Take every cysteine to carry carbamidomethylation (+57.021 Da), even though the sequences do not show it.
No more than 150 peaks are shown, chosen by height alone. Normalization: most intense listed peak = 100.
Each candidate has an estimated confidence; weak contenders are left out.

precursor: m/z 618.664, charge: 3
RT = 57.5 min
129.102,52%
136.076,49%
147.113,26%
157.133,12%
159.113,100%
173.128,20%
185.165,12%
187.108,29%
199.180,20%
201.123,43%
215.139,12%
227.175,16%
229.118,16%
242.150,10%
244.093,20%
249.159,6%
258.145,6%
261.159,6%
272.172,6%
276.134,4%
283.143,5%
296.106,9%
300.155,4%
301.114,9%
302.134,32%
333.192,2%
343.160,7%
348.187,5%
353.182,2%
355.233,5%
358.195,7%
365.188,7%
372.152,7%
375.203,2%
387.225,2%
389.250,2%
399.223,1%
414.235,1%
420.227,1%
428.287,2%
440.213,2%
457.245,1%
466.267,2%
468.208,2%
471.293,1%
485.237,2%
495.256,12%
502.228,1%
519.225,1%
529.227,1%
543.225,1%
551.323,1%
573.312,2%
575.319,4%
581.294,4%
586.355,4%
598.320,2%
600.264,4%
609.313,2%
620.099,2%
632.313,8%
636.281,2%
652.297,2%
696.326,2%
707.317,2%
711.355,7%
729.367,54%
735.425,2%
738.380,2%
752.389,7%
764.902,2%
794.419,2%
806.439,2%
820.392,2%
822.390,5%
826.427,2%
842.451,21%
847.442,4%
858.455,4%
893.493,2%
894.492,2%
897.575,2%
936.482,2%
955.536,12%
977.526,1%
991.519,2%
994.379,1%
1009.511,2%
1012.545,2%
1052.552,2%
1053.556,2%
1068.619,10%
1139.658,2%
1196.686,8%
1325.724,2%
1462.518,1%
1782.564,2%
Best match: SVDINEGALLLPHFNSK
Conf.: firm, 99%
Modified residues: none | Chemical formula: C83H132N22O26 | Calculated monoisotopic mass: 1852.9683 Da | Bonds covered: 13 of 16 | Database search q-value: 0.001 | Neutral mass: 1852.970 Da | Cleavage: one end was not made by the enzyme
Marked peaks: y1 = 147.113 | y3 = 348.187 | y4 = 495.256 | y5 = 632.313 | y6 = 729.367 | y6(2+) = 365.188 | y7 = 842.451 | y8 = 955.536 | y9 = 1068.619 | y10 = 1139.658 | y11 = 1196.686 | y12 = 1325.724 | b2 = 187.108 | b3 = 302.134 | y1-H2O = 129.102 | y6-H2O = 711.355 | a2 = 159.113 | internal LL-CO = 199.180 | internal DI-CO = 201.123 | internal LL = 227.175 | internal DI = 229.118 | internal GAL = 242.150 | internal NE = 244.093 | internal NEG = 301.114 | internal DIN = 343.160 | internal GALL = 355.233 | internal NEGA = 372.152

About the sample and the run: Cleaved with trypsin. Data acquired on Q Exactive HF.